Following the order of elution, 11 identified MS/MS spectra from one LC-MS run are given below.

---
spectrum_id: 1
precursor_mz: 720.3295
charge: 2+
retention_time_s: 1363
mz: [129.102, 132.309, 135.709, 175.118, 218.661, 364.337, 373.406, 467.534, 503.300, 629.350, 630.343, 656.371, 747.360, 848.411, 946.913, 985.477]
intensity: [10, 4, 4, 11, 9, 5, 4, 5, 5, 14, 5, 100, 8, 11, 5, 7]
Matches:
1. EGPGNHTDEQLSR	0.90
Mods: none
Formula: C57H90N20O24
Theoretical neutral mass: 1438.6437 Da
Backbone bonds with an ion: 5 of 12
Order not shown by the fragments: E1-N5, D8-E9, Q10-S12
Fragment annotation: 848.411 -> y(7), 175.118 -> y(1), 747.360 -> y(6), 985.477 -> y(8), 503.300 -> y(4)

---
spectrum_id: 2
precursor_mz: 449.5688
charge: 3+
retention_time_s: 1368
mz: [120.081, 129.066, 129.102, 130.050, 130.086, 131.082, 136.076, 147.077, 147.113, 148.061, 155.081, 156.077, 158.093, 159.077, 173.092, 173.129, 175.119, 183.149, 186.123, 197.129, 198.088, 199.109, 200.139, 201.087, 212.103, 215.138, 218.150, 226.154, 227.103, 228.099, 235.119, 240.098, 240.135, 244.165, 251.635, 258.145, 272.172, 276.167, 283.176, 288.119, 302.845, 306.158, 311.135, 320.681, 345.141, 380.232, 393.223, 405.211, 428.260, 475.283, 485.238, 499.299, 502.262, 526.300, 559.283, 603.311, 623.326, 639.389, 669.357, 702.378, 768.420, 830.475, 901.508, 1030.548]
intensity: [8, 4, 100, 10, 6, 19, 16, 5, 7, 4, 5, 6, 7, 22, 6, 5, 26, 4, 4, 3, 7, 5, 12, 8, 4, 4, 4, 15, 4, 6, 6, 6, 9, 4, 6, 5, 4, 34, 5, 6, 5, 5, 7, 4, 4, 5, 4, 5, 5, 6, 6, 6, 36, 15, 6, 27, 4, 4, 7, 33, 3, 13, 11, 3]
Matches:
1. TGSAEAKVTPETR	0.99
Mods: none
Formula: C55H95N17O22
Theoretical neutral mass: 1345.6838 Da
Backbone bonds with an ion: 11 of 12
Order not shown by the fragments: S3-A4
Fragment annotation: 502.262 -> y(4), 276.167 -> y(2), 702.378 -> y(6), 603.311 -> y(5), 175.119 -> y(1), 159.077 -> b(2), 131.082 -> a(2), 830.475 -> y(7), 901.508 -> y(8), 158.093 -> y(1)-NH3, 228.099 -> b(3)-H2O, 251.635 -> y(4)^2, 288.119 -> int(SAE), 485.238 -> y(4)-NH3, 405.211 -> y(3), 623.326 -> y(12)^2, 345.141 -> int(GSAE), 1030.548 -> y(9)

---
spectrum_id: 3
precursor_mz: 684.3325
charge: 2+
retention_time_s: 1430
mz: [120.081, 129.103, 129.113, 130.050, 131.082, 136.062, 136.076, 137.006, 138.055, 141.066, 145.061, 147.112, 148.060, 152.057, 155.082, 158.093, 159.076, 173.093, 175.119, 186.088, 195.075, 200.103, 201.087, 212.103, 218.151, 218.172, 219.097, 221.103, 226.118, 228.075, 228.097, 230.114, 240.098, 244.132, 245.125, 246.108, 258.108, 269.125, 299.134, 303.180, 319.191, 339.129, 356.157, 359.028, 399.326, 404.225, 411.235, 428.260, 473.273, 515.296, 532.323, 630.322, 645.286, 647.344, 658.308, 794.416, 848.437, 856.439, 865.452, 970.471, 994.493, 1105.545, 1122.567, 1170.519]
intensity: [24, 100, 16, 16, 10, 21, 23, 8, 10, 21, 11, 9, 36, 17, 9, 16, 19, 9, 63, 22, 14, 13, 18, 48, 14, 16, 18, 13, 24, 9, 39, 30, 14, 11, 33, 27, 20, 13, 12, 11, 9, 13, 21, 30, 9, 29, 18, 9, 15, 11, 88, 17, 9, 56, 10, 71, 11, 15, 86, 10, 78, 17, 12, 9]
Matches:
1. SGTQEAFDKTQR	0.99
Mods: none
Formula: C56H90N18O22
Theoretical neutral mass: 1366.6477 Da
Backbone bonds with an ion: 10 of 11
Order not shown by the fragments: S1-G2
Fragment annotation: 532.323 -> y(4), 865.452 -> y(7), 994.493 -> y(8), 794.416 -> y(6), 175.119 -> y(1), 647.344 -> y(5), 212.103 -> int(TQ-H2O), 228.097 -> b(3)-H2O, 230.114 -> int(TQ), 404.225 -> y(3), 246.108 -> b(3), 120.081 -> immonium F, 141.066 -> int(GT-H2O), 356.157 -> b(4)-H2O, 258.108 -> int(QE), 159.076 -> int(GT), 201.087 -> int(EA), 630.322 -> y(5)-NH3, 1105.545 -> y(9)-NH3, 158.093 -> y(1)-NH3, 129.113 -> immonium R, 240.098 -> int(QE-H2O), 1122.567 -> y(9), 515.296 -> y(4)-NH3, 244.132 -> int(DK), 145.061 -> b(2), 303.180 -> y(2), 848.437 -> y(7)-NH3, 131.082 -> int(GT-CO), 173.093 -> int(EA-CO)

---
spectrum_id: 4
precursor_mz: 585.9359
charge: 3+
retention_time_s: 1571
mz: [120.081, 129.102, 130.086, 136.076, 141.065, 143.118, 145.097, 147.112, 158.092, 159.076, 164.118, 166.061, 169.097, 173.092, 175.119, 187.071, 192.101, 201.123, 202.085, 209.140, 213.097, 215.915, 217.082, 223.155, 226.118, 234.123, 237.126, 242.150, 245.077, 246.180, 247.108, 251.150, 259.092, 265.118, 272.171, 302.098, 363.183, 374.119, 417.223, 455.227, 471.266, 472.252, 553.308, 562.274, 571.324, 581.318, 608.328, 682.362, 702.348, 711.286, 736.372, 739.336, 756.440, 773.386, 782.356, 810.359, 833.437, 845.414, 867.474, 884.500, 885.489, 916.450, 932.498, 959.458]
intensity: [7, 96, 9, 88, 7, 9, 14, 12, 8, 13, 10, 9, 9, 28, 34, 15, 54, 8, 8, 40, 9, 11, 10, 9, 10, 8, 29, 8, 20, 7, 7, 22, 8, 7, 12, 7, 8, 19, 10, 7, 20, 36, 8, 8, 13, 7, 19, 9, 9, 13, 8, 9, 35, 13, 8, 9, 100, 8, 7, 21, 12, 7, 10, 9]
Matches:
1. YTGEDEEVPQHAQPR	0.99
Mods: none
Formula: C74H110N22O28
Theoretical neutral mass: 1754.7860 Da
Backbone bonds with an ion: 7 of 14
Order not shown by the fragments: Y1-T2, G3-E7, P9-Q10, A12-Q13
Fragment annotation: 833.437 -> y(7), 136.076 -> immonium Y, 175.119 -> y(1), 237.126 -> a(2), 471.266 -> y(4), 374.119 -> int(EDE), 608.328 -> y(5), 272.171 -> y(2), 417.223 -> y(7)^2, 932.498 -> y(8), 158.092 -> y(1)-NH3, 562.274 -> int(PQHAQ), 302.098 -> int(GED), 265.118 -> b(2), 247.108 -> b(2)-H2O

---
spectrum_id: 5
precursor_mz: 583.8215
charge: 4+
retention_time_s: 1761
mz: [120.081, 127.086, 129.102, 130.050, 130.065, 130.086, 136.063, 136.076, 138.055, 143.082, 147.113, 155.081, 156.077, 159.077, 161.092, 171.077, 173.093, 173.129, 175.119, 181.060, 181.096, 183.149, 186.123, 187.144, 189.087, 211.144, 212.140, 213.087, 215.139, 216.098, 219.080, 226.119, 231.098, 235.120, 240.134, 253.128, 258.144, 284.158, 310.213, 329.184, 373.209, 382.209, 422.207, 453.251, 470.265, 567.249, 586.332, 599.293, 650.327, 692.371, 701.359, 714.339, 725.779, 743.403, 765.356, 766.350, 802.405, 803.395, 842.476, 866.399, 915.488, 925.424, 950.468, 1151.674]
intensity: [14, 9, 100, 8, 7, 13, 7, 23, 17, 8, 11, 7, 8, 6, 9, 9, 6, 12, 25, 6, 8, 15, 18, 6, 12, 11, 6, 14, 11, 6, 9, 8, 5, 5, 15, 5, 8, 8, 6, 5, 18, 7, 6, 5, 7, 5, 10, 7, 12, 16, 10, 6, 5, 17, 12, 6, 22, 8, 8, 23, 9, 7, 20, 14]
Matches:
1. EKAAAQNPDAGKPLVVGQGKPEK	0.90
Mods: none
Formula: C101H170N30O33
Theoretical neutral mass: 2331.2547 Da
Backbone bonds with an ion: 8 of 22
Order not shown by the fragments: E1-K2, A4-D9, A10-K12, P13-V15, G17-K20, P21-E22
Fragment annotation: 129.102 -> y(1)-H2O, 373.209 -> y(3), 743.403 -> y(7), 692.371 -> y(21)^3, 240.134 -> b(2)-H2O, 1151.674 -> y(11), 130.086 -> y(1)-NH3, 147.113 -> y(1), 842.476 -> y(8), 258.144 -> b(2), 925.424 -> b(9), 382.209 -> b(4)-H2O, 453.251 -> b(5)-H2O, 329.184 -> b(3)

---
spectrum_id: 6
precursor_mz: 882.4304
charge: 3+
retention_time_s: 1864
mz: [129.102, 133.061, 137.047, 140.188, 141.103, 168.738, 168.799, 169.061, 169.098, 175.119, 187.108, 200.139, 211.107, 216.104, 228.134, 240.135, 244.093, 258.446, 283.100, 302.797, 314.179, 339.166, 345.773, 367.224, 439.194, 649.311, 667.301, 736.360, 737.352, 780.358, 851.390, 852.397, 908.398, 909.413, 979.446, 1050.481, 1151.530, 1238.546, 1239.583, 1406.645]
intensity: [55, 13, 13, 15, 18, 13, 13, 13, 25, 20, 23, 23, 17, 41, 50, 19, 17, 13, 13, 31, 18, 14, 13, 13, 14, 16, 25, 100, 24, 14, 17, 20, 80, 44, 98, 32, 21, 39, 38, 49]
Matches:
1. INEGNGVIEKGQPASTAAGDSTSNATR	0.90
Mods: none
Formula: C106H177N35O44
Theoretical neutral mass: 2644.2689 Da
Backbone bonds with an ion: 10 of 26
Order not shown by the fragments: I1-N2, E3-Q12, P13-A14, S21-T26
Fragment annotation: 736.360 -> y(7), 979.446 -> y(10), 908.398 -> y(9), 228.134 -> b(2), 1406.645 -> y(15), 1238.546 -> y(13), 1050.481 -> y(11), 667.301 -> b(7)-NH3, 169.098 -> int(PA), 200.139 -> a(2), 1151.530 -> y(12), 175.119 -> y(1), 141.103 -> int(PA-CO), 851.390 -> y(8), 211.107 -> b(2)-NH3, 244.093 -> int(NE), 339.166 -> b(3)-H2O

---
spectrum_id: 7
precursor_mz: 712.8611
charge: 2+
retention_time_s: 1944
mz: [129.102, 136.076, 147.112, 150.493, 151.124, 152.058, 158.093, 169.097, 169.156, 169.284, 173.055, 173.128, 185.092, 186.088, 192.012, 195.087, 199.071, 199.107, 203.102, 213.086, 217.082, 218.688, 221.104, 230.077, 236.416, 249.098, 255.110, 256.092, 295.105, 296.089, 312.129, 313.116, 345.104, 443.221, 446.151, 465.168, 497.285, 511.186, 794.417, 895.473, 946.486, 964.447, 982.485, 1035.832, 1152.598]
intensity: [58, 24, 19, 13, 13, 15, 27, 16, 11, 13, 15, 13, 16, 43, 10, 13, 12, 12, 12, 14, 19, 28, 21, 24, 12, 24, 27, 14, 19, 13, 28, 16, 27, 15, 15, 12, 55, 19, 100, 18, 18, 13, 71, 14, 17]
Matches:
1. NASGISTPAEPAGPR	0.90
Mods: none
Formula: C59H97N19O22
Theoretical neutral mass: 1423.7056 Da
Backbone bonds with an ion: 6 of 14
Order not shown by the fragments: N1-A2, G4-I5, P8-E10, P11-R15
Fragment annotation: 794.417 -> y(8), 982.485 -> y(10), 497.285 -> y(5), 186.088 -> b(2), 312.129 -> b(4)-H2O, 158.093 -> a(2), 255.110 -> b(3)-H2O, 895.473 -> y(9), 1152.598 -> y(12), 313.116 -> b(4)-NH3, 169.097 -> int(PA), 443.221 -> b(5), 256.092 -> b(3)-NH3, 199.107 -> int(TP)

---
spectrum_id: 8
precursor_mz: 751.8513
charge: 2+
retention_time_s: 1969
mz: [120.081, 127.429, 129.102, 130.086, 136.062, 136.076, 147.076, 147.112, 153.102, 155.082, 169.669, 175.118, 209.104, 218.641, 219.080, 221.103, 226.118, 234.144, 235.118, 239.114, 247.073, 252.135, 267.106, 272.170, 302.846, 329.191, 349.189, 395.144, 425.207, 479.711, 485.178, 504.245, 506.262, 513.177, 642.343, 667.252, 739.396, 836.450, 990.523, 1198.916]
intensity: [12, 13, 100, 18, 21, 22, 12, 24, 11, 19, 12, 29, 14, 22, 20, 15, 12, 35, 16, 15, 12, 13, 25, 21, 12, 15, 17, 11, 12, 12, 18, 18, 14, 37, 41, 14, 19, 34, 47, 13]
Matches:
1. DMEHPGPPPPDVSK	0.99
Mods: none
Formula: C65H99N17O22S
Theoretical neutral mass: 1501.6871 Da
Backbone bonds with an ion: 8 of 13
Order not shown by the fragments: D1-M2, E3-H4, P5-G6, P10-V12
Fragment annotation: 129.102 -> y(1)-H2O, 990.523 -> y(10), 642.343 -> y(6), 513.177 -> b(4), 234.144 -> y(2), 836.450 -> y(8), 147.112 -> y(1), 219.080 -> a(2), 739.396 -> y(7), 130.086 -> y(1)-NH3, 485.178 -> a(4), 504.245 -> int(PPPPD), 349.189 -> int(PGPP), 667.252 -> b(6), 506.262 -> int(PPPDV), 252.135 -> int(PGP), 247.073 -> b(2), 479.711 -> b(9)^2

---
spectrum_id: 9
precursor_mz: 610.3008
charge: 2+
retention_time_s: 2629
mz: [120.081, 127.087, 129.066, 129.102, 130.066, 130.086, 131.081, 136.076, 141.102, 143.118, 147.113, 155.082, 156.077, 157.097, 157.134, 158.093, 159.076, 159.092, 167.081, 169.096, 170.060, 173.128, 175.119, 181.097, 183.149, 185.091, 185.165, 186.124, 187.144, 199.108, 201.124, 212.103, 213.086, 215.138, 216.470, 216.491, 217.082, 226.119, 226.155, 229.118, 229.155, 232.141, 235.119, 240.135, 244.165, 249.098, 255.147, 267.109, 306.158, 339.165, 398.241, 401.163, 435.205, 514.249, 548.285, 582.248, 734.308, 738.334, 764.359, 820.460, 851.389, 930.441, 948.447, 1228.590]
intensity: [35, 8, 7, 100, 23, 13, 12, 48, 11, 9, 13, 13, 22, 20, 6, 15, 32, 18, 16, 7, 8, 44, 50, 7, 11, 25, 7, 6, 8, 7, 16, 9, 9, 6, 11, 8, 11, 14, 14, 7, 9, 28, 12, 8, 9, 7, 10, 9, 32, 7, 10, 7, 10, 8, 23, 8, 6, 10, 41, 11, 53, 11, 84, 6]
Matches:
1. TGLPSSEIEMR	0.99
Mods: none
Formula: C50H86N14O19S
Theoretical neutral mass: 1218.5914 Da
Backbone bonds with an ion: 9 of 10
Order not shown by the fragments: T1-G2
Fragment annotation: 948.447 -> y(8), 851.389 -> y(7), 175.119 -> y(1), 764.359 -> y(6), 159.076 -> b(2), 306.158 -> y(2), 548.285 -> y(4), 158.093 -> y(1)-NH3, 131.081 -> a(2), 930.441 -> y(8)-H2O, 435.205 -> y(3), 244.165 -> a(3), 514.249 -> int(PSSEI), 401.163 -> int(PSSE), 339.165 -> y(5)^2

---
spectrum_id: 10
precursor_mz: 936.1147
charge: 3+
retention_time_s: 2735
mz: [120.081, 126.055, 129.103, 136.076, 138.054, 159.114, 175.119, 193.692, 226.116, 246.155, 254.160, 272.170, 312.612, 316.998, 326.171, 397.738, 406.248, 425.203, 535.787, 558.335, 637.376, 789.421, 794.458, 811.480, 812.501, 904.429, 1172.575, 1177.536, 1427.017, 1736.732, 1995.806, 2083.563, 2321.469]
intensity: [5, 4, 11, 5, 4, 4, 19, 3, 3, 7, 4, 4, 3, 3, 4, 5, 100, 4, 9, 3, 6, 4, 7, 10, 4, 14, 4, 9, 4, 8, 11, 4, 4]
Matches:
1. TTTRSEIDTGDAMEIDGSDPRQAIAR	0.90
Mods: none
Formula: C112H188N36O46S
Theoretical neutral mass: 2805.3199 Da
Backbone bonds with an ion: 8 of 25
Order not shown by the fragments: T1-I7, T9-D11, A12-D16, G17-D19, P20-R21, Q22-I24
Fragment annotation: 406.248 -> y(7)^2, 175.119 -> y(1), 904.429 -> b(8), 1995.806 -> b(19), 811.480 -> y(7), 535.787 -> y(10)^2, 1177.536 -> b(11), 1736.732 -> b(16), 794.458 -> y(7)-NH3, 246.155 -> y(2), 637.376 -> int(PRQAIA), 397.738 -> y(7)-NH3^2, 254.160 -> int(PR), 789.421 -> b(7), 558.335 -> y(5)

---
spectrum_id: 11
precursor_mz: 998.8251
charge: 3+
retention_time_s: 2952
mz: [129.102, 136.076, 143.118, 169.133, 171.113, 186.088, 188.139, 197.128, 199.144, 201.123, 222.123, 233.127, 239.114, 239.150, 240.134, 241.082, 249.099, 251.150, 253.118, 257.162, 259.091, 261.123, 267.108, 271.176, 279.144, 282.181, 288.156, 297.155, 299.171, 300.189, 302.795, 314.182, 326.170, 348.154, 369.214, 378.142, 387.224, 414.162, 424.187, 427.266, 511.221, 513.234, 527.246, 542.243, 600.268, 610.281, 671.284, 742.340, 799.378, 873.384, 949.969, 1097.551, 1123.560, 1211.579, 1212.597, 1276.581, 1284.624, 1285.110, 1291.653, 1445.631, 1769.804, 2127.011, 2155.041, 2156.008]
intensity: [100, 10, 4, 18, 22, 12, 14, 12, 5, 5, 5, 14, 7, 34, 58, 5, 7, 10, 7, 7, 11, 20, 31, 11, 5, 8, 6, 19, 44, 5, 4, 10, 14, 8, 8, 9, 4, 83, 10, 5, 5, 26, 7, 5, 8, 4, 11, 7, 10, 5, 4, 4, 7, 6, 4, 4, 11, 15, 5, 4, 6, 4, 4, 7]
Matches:
1. LGQKPVESEEKPARPAQEFMNTLHEE	0.90
Mods: none
Formula: C129H204N36O44S
Theoretical neutral mass: 2993.4553 Da
Backbone bonds with an ion: 10 of 25
Order not shown by the fragments: L1-G2, P5-S8, K11-R14, P15-F19, N21-T22, H24-E26
Fragment annotation: 414.162 -> y(3), 299.171 -> b(3), 171.113 -> b(2), 297.155 -> int(PAQ), 326.170 -> int(PVE), 259.091 -> y(2)-H2O, 671.284 -> int(PVESEE), 271.176 -> a(3), 314.182 -> int(GQK), 742.340 -> y(6), 527.246 -> y(4), 2156.008 -> y(18), 427.266 -> b(4), 542.243 -> int(PVESE), 873.384 -> y(7), 143.118 -> a(2), 1097.551 -> b(10), 1445.631 -> y(12), 610.281 -> y(5)-H2O

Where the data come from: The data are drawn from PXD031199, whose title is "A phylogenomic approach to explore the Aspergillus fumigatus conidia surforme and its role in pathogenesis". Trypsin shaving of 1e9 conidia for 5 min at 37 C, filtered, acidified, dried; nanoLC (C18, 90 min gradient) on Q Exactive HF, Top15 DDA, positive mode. Sample details: material: conidial surface peptides (trypsin shaving); medium: potato dextrose agar. The digesting enzyme was trypsin. Note that the instrument was Q Exactive HF.